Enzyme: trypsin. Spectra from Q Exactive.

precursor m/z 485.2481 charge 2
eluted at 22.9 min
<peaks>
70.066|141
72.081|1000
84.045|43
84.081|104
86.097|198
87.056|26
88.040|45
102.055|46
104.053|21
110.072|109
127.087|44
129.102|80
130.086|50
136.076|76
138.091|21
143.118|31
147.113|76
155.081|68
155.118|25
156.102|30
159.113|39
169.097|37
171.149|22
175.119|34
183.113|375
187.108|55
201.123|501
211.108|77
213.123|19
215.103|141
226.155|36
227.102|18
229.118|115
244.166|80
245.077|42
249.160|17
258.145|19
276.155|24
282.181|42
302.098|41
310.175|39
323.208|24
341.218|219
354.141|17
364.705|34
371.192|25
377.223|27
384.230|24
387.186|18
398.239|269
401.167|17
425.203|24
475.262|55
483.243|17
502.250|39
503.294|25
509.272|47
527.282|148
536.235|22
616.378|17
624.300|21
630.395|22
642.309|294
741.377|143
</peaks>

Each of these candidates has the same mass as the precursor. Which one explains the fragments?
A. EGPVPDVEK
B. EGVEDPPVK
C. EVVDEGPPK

Option C, EVVDEGPPK. Count of matched b and y ions: 2 for A, 1 for B and 9 for C.

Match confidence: 99%
Peak identities:
  70.066 Imm-P
  72.081 Imm-V
  84.045 Imm-E-H2O
  84.081 Imm-K-NH3
  88.040 Imm-D
  102.055 a1+
  127.087 int GP-CO
  129.102 y1-H2O+
  130.086 y1-NH3+
  147.113 y1+
  155.081 int GP
  187.108 int VD-CO
  201.123 a2+
  211.108 b2-H2O+
  215.103 int VD
  226.155 y2-H2O+
  229.118 b2+
  244.166 y2+
  245.077 int DE
  302.098 int DEG
  310.175 b3-H2O+
  323.208 y3-H2O+
  341.218 y3+
  371.192 y7++
  398.239 y4+
  401.167 int VDEG
  425.203 b4-H2O+
  509.272 y5-H2O+
  527.282 y5+
  624.300 y6-H2O+
  642.309 y6+
  741.377 y7+